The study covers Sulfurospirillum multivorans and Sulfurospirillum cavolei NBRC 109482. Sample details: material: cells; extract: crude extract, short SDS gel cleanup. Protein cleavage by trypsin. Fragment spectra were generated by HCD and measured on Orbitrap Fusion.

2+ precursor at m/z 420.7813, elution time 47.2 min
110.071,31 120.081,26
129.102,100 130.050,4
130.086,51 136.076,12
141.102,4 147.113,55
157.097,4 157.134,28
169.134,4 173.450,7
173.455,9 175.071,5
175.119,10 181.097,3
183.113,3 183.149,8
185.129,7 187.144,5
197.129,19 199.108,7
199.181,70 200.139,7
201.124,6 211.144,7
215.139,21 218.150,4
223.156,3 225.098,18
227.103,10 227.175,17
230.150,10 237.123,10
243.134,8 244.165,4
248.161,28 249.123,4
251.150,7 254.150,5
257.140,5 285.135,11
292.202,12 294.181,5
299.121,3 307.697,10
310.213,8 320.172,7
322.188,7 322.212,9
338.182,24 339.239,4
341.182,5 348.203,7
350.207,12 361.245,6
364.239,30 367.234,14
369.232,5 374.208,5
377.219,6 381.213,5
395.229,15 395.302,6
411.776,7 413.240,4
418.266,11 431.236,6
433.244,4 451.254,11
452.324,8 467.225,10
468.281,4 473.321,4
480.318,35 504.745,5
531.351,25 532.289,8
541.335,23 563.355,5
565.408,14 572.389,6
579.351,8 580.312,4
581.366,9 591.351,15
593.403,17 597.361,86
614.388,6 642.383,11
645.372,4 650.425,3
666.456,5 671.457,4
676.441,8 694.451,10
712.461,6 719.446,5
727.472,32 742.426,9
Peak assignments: nothing assigned
ID: unassigned
Observed mass: 839.548 Da